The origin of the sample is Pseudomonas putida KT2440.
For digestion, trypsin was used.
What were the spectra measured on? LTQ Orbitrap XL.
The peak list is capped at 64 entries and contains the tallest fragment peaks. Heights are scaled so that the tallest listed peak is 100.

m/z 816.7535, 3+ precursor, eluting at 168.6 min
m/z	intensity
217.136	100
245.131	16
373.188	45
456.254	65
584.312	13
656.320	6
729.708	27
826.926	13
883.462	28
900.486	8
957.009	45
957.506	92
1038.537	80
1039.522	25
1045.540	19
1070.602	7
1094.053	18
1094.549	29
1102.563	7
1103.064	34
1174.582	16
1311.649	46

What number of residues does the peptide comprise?
The peptide has 20 residues.

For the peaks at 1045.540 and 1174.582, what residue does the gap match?
The spacing comes out at 129.042. That corresponds to glutamate (E), residue mass 129.043.

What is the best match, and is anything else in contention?
* MLQYFINKVHENSFLQPSPR, 0.99

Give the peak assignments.
456.254,y4
584.312,y5
1045.540,y9
1174.582,y10
1311.649,y11
656.320,y11^2
826.926,y14^2
883.462,y15^2
957.009,y16^2
1102.563,y18^2
245.131,b2
373.188,b3
1038.537,b8
1094.053,y18-17^2
217.136,a2
957.506,y16^2+i
1094.549,y18-17^2+i